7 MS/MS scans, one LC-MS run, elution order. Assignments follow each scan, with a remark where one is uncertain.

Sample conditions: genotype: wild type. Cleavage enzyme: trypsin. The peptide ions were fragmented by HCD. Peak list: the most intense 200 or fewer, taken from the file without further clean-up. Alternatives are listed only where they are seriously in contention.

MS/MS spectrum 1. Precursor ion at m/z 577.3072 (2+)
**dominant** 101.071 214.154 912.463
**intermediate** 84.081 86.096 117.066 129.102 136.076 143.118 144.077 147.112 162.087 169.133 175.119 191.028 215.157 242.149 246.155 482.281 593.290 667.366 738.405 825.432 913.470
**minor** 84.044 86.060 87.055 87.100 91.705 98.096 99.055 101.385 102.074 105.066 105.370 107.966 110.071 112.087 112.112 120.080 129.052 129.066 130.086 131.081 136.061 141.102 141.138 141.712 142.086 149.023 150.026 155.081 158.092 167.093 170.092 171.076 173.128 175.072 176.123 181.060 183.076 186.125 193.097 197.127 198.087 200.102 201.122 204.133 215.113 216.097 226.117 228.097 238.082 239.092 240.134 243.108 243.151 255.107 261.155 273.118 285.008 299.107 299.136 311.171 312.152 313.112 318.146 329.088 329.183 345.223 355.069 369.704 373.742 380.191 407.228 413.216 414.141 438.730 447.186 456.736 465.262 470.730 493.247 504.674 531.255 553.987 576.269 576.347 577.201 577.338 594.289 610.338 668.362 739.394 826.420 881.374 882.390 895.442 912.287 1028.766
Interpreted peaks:
84.04 → imm. Q-NH3
86.10 → imm. L/I
87.10 → imm. L/I+i
101.07 → a1
102.07 → a1+i
110.07 → imm. H
112.09 → imm. R-NH3
129.07 → b1
158.09 → y1-NH3
173.13 → internal LS-CO
175.07 → internal SS
175.12 → y1
176.12 → y1+i
198.09 → internal SAG-H2O
201.12 → internal LS
214.15 → a2
215.16 → a2+i
216.10 → internal SAG
242.15 → b2
243.15 → b2+i
246.16 → y2
311.17 → b3-H2O
329.18 → b3
345.22 → y3
369.70 → y7^2
413.22 → y8^2
456.74 → y9^2
482.28 → y4
610.34 → y5
667.37 → y6
738.41 → y7
825.43 → y8
895.44 → y9-NH3
912.46 → y9
913.47 → y9+i
Suggested sequence: (cam)-ALSSAGQHVAR (prob. 75%)
Observed mass: 1152.600 Da

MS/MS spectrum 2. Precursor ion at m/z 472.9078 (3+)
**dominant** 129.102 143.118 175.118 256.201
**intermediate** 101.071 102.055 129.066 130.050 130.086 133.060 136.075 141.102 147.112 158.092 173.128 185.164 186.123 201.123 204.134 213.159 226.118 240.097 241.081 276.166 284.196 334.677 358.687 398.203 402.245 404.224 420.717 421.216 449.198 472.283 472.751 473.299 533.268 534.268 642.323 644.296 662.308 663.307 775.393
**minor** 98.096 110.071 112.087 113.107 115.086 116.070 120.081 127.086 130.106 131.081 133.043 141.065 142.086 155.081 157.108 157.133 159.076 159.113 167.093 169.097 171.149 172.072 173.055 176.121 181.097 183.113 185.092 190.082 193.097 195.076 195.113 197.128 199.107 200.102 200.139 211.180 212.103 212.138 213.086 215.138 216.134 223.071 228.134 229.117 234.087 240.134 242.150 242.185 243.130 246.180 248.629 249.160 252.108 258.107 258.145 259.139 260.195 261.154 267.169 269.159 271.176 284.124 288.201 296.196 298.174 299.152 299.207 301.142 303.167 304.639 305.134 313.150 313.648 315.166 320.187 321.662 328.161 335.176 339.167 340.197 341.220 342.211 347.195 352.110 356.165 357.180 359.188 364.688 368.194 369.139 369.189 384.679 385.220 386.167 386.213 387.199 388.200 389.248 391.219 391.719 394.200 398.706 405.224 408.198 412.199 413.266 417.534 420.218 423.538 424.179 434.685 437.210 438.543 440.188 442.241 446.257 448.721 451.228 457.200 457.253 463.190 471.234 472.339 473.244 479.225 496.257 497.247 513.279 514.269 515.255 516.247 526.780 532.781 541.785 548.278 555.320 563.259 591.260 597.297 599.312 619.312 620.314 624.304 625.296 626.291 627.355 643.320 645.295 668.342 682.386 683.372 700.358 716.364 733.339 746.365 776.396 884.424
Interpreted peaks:
101.07 → imm. Q
102.06 → imm. E
112.09 → imm. R-NH3
120.08 → b2-H2O^2
157.11 → y1-H2O
158.09 → y1-NH3
175.12 → y1
176.12 → y1+i
186.12 → b1
240.13 → b2-NH3
248.63 → b4-NH3^2
259.14 → y2-NH3
276.17 → y2
313.15 → b5-NH3^2
321.66 → b5^2
328.16 → internal AQQ
368.19 → b3-NH3
385.22 → b3
386.17 → internal QQE
386.21 → y3-H2O
387.20 → y3-NH3
404.22 → y3
405.22 → y3+i
457.20 → internal AQQE
513.28 → b4
515.26 → y4-H2O
533.27 → y4
534.27 → y4+i
624.30 → b5-H2O
625.30 → b5-NH3
642.32 → b5
644.30 → y5-H2O
645.30 → y5-H2O+i
662.31 → y5
663.31 → y5+i
775.39 → y6
776.40 → y6+i
Suggested sequence: (cam)-KAQQELEEQTR (prob. 60%)
Observed mass: 1415.702 Da

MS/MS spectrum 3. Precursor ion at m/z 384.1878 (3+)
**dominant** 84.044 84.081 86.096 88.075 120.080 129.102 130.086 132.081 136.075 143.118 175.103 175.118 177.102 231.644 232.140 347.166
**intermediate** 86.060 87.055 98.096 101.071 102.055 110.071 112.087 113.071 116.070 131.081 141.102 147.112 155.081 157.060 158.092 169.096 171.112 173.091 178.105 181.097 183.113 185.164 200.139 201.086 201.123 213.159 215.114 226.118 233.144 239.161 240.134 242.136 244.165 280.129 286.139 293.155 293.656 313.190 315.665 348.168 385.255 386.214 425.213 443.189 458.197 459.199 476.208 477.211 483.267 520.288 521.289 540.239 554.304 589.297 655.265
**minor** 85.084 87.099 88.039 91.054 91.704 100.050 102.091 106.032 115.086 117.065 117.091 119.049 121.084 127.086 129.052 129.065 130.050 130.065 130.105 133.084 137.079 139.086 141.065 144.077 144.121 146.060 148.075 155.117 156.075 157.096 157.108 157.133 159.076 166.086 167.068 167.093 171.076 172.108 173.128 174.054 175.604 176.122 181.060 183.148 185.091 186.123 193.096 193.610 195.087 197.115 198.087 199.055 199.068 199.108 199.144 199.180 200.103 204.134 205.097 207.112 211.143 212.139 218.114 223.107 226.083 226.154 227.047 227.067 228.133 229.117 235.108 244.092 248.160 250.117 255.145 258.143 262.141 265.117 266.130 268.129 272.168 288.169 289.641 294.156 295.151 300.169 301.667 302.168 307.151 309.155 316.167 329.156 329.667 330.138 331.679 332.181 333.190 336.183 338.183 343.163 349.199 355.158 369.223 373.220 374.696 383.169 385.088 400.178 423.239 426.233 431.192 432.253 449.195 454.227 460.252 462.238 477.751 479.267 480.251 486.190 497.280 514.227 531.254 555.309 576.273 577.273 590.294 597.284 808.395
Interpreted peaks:
84.04 → imm. E-H2O
84.08 → imm. K-NH3
85.08 → imm. K-NH3+i
87.06 → imm. N
88.04 → imm. D
102.06 → imm. E
112.09 → imm. R-NH3
120.08 → imm. F
121.08 → imm. F+i
157.11 → y1-H2O
158.09 → y1-NH3
175.12 → y1
176.12 → y1+i
177.10 → a1
178.11 → a1+i
205.10 → b1
215.11 → y2-NH3
223.11 → b3-NH3^2
232.14 → y2
233.14 → y2+i
280.13 → b4-NH3^2
329.16 → y3-H2O
330.14 → y3-NH3
333.19 → b2
347.17 → y3
348.17 → y3+i
458.20 → y4-H2O
459.20 → y4-H2O+i
462.24 → b3
476.21 → y4
477.21 → y4+i
576.27 → b4
Suggested sequence: (cam)-FKENVEDGR (prob. 75%)
Observed mass: 1149.542 Da

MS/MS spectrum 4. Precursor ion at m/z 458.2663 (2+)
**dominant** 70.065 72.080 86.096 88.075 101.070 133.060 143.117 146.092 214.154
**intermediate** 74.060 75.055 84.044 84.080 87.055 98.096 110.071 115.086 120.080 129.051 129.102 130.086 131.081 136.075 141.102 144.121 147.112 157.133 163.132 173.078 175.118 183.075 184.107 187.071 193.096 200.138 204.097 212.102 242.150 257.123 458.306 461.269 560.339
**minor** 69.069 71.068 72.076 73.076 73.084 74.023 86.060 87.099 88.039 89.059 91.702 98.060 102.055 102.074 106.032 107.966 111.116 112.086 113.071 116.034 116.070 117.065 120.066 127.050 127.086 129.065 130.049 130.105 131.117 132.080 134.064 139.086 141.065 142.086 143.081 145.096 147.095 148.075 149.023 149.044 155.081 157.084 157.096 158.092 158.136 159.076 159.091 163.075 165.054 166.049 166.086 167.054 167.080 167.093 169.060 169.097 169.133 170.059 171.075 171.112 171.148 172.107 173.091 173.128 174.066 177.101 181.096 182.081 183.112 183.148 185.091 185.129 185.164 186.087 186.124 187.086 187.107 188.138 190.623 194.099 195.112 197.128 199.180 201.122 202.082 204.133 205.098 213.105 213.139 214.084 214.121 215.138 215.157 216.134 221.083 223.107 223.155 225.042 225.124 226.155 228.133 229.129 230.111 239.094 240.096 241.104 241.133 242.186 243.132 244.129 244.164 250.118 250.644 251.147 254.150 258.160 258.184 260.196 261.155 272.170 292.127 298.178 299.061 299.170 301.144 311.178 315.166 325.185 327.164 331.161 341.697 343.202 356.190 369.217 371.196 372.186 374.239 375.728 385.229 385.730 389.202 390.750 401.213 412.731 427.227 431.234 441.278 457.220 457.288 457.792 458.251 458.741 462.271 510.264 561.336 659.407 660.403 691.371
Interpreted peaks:
72.08 → imm. V
73.08 → imm. V+i
84.04 → imm. Q-NH3
84.08 → imm. K-NH3
86.10 → imm. L/I
87.06 → imm. N
87.10 → imm. L/I+i
101.07 → a1
102.07 → a1+i
129.07 → b1
129.10 → y1-H2O
130.09 → y1-NH3
130.11 → y1-H2O+i
147.11 → y1
229.13 → a2
242.19 → y2-H2O
257.12 → b2
260.20 → y2
315.17 → internal SNL
356.19 → b3
374.24 → y3
385.23 → y7-H2O^2
385.73 → y7-H2O^2+i
461.27 → y4
462.27 → y4+i
560.34 → y5
659.41 → y6
Suggested sequence: (cam)-AQVVSNLK (prob. 65%)
Observed mass: 914.518 Da

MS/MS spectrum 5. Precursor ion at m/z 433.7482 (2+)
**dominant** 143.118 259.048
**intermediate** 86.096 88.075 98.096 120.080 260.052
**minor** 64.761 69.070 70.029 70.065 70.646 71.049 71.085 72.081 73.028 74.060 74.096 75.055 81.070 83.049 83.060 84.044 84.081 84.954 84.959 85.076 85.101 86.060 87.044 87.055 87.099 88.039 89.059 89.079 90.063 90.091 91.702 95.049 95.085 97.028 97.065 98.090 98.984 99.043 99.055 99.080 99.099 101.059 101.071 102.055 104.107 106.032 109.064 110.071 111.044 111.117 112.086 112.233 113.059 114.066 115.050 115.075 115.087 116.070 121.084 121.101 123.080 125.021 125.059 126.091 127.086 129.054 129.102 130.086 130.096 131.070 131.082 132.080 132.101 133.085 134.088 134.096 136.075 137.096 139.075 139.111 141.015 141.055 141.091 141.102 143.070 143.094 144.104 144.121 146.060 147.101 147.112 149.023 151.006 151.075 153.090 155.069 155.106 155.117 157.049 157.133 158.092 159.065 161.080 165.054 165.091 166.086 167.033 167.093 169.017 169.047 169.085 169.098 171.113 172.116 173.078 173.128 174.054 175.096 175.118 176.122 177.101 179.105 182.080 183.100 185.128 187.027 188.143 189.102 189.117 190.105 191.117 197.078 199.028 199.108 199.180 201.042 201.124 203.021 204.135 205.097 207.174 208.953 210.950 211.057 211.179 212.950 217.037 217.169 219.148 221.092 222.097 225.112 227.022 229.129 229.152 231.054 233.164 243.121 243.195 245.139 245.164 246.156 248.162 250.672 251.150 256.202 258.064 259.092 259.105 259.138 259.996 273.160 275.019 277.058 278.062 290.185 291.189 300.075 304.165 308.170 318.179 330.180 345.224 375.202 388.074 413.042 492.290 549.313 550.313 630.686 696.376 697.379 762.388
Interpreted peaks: none
Suggested sequence: not identified
Observed mass: 865.482 Da

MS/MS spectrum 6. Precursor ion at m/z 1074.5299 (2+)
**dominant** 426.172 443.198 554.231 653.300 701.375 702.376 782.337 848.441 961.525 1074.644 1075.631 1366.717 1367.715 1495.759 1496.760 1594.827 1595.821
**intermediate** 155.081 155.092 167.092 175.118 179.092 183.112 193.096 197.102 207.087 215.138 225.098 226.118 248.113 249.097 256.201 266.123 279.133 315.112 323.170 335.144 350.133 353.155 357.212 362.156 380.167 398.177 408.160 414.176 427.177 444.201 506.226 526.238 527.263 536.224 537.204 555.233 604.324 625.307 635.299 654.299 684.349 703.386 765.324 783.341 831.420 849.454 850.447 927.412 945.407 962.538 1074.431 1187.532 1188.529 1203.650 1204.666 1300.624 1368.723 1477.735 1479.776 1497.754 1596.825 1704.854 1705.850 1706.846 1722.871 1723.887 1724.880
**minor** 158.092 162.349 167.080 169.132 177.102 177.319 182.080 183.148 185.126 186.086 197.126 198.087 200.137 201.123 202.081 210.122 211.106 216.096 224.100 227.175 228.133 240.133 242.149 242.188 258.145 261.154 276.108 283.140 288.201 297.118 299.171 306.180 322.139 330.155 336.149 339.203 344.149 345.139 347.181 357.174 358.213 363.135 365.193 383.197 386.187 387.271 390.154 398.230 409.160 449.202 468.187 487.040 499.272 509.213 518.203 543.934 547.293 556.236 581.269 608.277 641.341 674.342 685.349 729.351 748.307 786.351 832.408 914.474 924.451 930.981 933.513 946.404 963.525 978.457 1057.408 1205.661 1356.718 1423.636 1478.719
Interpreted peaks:
155.08 → internal PG
158.09 → y1-NH3
175.12 → y1
197.10 → internal SH-CO
200.14 → internal QV-CO
202.08 → b2
207.09 → internal SH-H2O
225.10 → internal SH
227.18 → internal IL
228.13 → internal QV
266.12 → internal HQ
288.20 → y2
315.11 → internal PGC(cam)
335.14 → internal SHQ-H2O
353.16 → internal SHQ
357.17 → internal QVE
358.21 → internal LFP
365.19 → internal HQV
387.27 → y3
398.18 → a4
408.16 → b4-H2O
409.16 → b4-H2O+i
414.18 → internal PGC(cam)V
426.17 → b4
427.18 → b4+i
526.24 → a5
527.26 → internal PGC(cam)VL
536.22 → b5-H2O
537.20 → b5-NH3
554.23 → b5
555.23 → b5+i
556.24 → b5+2i
604.32 → y5
625.31 → a6
653.30 → b6
654.30 → b6+i
684.35 → y6-NH3
685.35 → y6-NH3+i
701.38 → y6
702.38 → y6+i
703.39 → y6+2i
765.32 → b7-NH3
782.34 → b7
783.34 → b7+i
831.42 → y7-NH3
848.44 → y7
945.41 → b8
946.40 → b8+i
961.53 → y8
978.46 → b17-H2O^2
1057.41 → b9-NH3
1187.53 → b10
1188.53 → b10+i
1203.65 → y10
1300.62 → b11
1366.72 → y11
1367.72 → y11+i
1368.72 → y11+2i
1477.74 → y12-H2O
1478.72 → y12-NH3
1495.76 → y12
1496.76 → y12+i
1497.75 → y12+2i
1594.83 → y13
1595.82 → y13+i
1596.83 → y13+2i
1704.85 → y14-H2O
1705.85 → y14-NH3
1706.85 → y14-NH3+i
1722.87 → y14
1723.89 → y14+i
1724.88 → y14+2i
Suggested sequence: (cam)-GSSHQVEYEILFPGC(cam)VLR (prob. 65%); GSSH(cam)QVEYEILFPGC(cam)VLR (prob. 5%)
These differ only in where the modification sits.
Observed mass: 2147.045 Da

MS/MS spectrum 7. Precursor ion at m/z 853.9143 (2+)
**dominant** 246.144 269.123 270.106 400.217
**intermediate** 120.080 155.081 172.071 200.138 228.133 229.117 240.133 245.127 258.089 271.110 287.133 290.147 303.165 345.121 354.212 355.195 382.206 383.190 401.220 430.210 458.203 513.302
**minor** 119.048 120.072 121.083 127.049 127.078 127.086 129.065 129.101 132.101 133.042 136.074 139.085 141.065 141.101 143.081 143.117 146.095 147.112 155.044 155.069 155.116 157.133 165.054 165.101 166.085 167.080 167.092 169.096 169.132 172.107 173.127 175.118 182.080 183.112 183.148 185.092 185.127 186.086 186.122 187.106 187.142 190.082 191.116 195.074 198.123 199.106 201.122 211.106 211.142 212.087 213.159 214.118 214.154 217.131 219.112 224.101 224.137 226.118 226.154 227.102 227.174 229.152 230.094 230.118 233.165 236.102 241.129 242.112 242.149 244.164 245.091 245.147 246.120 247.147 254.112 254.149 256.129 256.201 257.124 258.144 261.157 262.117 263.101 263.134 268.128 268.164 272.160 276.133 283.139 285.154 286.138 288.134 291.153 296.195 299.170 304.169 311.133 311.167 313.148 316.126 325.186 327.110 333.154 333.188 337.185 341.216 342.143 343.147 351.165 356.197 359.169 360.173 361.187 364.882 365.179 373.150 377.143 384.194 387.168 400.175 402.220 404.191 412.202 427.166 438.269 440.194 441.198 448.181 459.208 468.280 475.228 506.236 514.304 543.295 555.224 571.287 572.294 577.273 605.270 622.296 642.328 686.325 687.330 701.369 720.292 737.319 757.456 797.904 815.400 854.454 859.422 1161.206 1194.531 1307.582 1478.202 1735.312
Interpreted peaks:
120.08 → imm. F
121.08 → imm. F+i
132.10 → y1
133.04 → imm. C(cam)
143.08 → b2
228.13 → y2-H2O
229.12 → y2-NH3
230.12 → y2-NH3+i
246.14 → y2
247.15 → y2+i
268.16 → internal LPG
269.12 → internal PGN
285.15 → y3-H2O
286.14 → y3-NH3
290.15 → b3
291.15 → b3+i
303.17 → y3
304.17 → y3+i
327.11 → internal PC(cam)S-H2O
333.15 → internal FAN
333.19 → a4
345.12 → internal PC(cam)S
361.19 → b4
377.14 → internal NFD
382.21 → y4-H2O
383.19 → y4-NH3
384.19 → y4-NH3+i
400.22 → y4
401.22 → y4+i
402.22 → y4+2i
404.19 → internal AFAN
448.18 → internal ANFD
458.20 → b5-NH3
459.21 → b5-NH3+i
475.23 → b5
513.30 → y5
514.30 → y5+i
571.29 → internal PC(cam)SLL
572.29 → internal PC(cam)SLL+i
605.27 → b6-NH3
622.30 → b6
720.29 → b7-NH3
737.32 → b7
Suggested sequence: AAFANFDPC(cam)SLLPGNL (prob. 99%)
Explained intensity: 48%
Observed mass: 1705.814 Da
Termini: one end was not made by the enzyme